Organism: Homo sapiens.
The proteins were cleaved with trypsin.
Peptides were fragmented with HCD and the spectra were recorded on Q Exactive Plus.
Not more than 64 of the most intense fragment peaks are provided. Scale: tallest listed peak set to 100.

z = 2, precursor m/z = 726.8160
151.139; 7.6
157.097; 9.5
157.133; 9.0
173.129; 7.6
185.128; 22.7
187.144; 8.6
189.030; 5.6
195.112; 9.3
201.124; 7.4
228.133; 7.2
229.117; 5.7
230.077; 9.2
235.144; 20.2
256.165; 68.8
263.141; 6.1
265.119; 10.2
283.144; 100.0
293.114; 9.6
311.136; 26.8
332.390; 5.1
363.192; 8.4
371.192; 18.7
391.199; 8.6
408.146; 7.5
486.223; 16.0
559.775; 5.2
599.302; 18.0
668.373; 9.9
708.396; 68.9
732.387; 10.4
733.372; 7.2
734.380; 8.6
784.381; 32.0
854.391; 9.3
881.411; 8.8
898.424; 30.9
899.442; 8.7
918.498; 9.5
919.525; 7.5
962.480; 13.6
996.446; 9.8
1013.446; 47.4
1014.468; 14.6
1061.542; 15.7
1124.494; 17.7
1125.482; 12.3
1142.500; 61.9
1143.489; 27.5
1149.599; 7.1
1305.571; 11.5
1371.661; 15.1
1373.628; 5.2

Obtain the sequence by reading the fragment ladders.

In neutral form, the 2+ precursor at m/z 726.8160 has a mass of 1451.617 Da.

y ladder from the C-terminus, baseline water + proton = 19.018:
y1 185.128: +166.110 = R(+10.01)
y2 256.165: +71.037 = A
y3 371.192: +115.027 = D
y4 486.223: +115.031 = D
y5 599.302: +113.079 = L/I
y7 784.381: +185.079 = possibly A + N, or G + Q (order not shown)
y8 898.424: +114.043 = N
y9 1013.446: +115.022 = D
y10 1142.500: +129.054 = E
y11 1305.571: +163.071 = Y
From: last y ion; to: whole peptide (MH+); difference: 147.05 = F

Result: FYEDN<gap 185.079>LDDAR(+10.01), incomplete where a mass is shown. Any L could be I.

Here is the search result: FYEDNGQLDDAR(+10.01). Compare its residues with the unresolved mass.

The gap of 185.079 is GQ, calculated 185.080.
Total: 1451.619 Da calculated, 1451.617 Da from the precursor.

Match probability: 99%
Marked peaks: 185.128 is y(1); 201.124 is int LD-CO; 229.117 is int LD; 230.077 is int DN; 256.165 is y(2); 265.119 is int YE-CO; 283.144 is a(2); 293.114 is int YE; 311.136 is b(2); 371.192 is y(3); 486.223 is y(4); 599.302 is y(5); 784.381 is y(7); 881.411 is y(8)-NH3; 898.424 is y(8); 996.446 is y(9)-NH3; 1013.446 is y(9); 1124.494 is y(10)-H2O; 1125.482 is y(10)-NH3; 1142.500 is y(10); 1305.571 is y(11)